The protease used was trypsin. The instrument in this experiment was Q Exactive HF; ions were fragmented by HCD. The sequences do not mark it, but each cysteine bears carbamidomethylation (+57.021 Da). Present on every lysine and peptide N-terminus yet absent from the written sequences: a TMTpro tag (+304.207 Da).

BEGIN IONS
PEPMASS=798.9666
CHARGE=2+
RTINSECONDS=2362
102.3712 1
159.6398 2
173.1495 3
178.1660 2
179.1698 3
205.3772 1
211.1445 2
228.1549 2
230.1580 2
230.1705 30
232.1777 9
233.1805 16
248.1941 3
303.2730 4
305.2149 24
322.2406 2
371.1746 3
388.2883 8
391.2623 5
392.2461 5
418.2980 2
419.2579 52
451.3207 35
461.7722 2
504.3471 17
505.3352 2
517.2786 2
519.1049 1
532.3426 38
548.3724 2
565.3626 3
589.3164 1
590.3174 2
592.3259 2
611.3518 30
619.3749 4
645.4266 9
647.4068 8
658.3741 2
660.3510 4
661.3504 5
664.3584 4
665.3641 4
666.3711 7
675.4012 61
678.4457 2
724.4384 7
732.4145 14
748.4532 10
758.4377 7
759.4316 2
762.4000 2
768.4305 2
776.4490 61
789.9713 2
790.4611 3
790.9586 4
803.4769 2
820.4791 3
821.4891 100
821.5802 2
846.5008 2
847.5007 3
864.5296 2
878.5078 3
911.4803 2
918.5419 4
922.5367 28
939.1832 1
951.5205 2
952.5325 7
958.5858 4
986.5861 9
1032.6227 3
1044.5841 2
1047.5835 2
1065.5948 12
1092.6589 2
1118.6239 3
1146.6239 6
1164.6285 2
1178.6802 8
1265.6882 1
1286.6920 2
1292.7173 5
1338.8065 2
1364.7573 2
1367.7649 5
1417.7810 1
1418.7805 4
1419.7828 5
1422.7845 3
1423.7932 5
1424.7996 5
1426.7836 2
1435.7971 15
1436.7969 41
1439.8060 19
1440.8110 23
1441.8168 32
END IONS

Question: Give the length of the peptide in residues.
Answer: Residue count: 8.

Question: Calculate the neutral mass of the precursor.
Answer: It is 1595.919 Da, since (m/z − 1.00728) × 2 gives that value.

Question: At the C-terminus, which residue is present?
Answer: Lysine (K).

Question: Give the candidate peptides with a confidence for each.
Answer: NLE[+14.0157]TPLCK
Certainty: 90%

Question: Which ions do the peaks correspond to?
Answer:
y1 451.3207
y2 611.3518
y3 724.4384
y4 821.4891
y5 922.5367
y5(2+) 461.7722
y6 1065.5948
y7 1178.6802
b1 419.2579
b2 532.3426
b3 675.4012
b4 776.4490
b6 986.5861
b7 1146.6239
y4-H2O 803.4769
y6-H2O 1047.5835
b3-NH3 658.3741
b4-H2O 758.4377
a1 391.2623
a2 504.3471
a3 647.4068
a4 748.4532
a6 958.5858
a7 1118.6239
precursor-H2O(2+) 789.9713
precursor-NH3(2+) 790.4611
internal PL 211.1445
internal PLC 371.1746
intact tag 305.2149
precursor-NH3(2+) M+1 790.9586

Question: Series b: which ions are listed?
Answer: b1, b2, b3, b4, b6 and b7.

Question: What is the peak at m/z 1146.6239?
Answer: Peak m/z 1146.6239 -> b7: the first 7 residues (NLETPLC), charge 1+.